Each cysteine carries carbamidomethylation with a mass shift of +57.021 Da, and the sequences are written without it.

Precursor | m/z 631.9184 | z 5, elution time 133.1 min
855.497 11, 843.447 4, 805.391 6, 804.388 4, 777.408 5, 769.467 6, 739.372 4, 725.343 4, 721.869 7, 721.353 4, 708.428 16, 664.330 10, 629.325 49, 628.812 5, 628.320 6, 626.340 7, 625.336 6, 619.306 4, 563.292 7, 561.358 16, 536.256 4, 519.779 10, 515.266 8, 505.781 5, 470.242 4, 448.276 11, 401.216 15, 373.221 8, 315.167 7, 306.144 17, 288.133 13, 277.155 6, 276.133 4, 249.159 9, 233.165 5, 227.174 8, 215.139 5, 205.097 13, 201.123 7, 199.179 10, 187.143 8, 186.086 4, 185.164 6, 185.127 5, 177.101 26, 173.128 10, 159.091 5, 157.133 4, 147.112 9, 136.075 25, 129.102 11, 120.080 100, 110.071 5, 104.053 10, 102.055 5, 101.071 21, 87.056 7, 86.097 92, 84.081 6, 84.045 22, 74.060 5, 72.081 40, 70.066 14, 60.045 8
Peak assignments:
  147.112 y1 +K
  74.060 y1++
  448.276 y4 +TTV
  561.358 y5 +I
  708.428 y6 +F
  855.497 y7 +F
  470.242 b8++
  519.779 b9++ +V
  563.292 b10++ +S
  628.812 b11++ +M
  664.330 b12++ +A
  721.353 b13++ +N
  129.102 y1-H2O
  628.320 p-H2O^5
  173.128 internal TV-CO
  186.086 internal AN
  187.143 internal IT-CO
  201.123 internal TV
  215.139 internal IT
  276.133 internal QF
  60.045 immonium S
  70.066 immonium P
  72.081 immonium V
  84.045 immonium Q-NH3
  84.081 immonium K-NH3
  86.097 immonium L/I
  87.056 immonium N
  101.071 immonium Q
  104.053 immonium M
  110.071 immonium H
  120.080 immonium F
  136.075 immonium Y
  159.091 immonium W
Assignment: LKHYGPGWVSMANAGKDTN[Deamidated]GSQFFITTVK, 80%; alternatively LKHYGPGWVSMANAGKDTNGSQ[Deamidated]FFITTVK, 10%
From protein: Peptidyl-prolyl cis-trans isomerase B (PPIB, P23284)
Organism: Homo sapiens

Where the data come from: The sample was sourced from Homo sapiens. Sample conditions: strain: U2OS; material: cells; method: SILAC labelling, Q Exactive. Protease used: trypsin. Fragmented using HCD.